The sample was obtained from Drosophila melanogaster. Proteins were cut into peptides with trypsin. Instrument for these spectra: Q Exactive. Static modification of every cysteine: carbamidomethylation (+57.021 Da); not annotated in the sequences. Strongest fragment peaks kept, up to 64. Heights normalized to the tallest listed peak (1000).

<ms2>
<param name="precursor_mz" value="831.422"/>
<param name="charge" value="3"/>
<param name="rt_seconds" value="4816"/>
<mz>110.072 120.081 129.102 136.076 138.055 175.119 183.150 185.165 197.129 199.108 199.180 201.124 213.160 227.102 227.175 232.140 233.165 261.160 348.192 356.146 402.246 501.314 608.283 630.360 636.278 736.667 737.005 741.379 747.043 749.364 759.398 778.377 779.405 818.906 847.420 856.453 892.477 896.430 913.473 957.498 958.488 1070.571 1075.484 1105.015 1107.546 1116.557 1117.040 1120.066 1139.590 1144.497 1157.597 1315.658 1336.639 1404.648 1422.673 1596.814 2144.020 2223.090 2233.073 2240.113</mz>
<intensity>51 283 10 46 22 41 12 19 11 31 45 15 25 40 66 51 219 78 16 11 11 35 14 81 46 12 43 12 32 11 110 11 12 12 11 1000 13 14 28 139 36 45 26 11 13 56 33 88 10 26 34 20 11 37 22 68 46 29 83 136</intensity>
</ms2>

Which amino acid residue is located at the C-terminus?
Arginine [R].

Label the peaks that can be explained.
y1	175.119
y3	402.246
y4	501.314
y5	630.360
y6	759.398
y7	856.453
y8	957.498
y9	1070.571
y14	1596.814
y19++	1116.557
b2	261.160
b3	348.192
b7	896.430
b12	1422.673
b14++	818.906
y6-H2O	741.379
y10-H2O	1139.590
y19-H2O++	1107.546
b12-H2O	1404.648
a2	233.165
int(TP)	199.108
int(LS)	201.124
int(PE)	227.102
int(PEE)	356.146
H immonium	110.072
F immonium	120.081
Y immonium	136.076

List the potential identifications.
FLSTYFHPDNLSLTPEEVNLR
Chance of being right: 98%

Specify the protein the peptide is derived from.
Uncharacterized protein (CG12982, B7Z095), residues 395 to 415; the same sequence is also encoded elsewhere (other genes: 1).

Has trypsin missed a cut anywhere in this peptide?
Zero.

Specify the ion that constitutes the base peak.
The ion y7 accounts for m/z 856.453: the last 7 residues (PEEVNLR), charge 1+.

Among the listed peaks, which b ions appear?
b2, b3, b7, b12 and b14.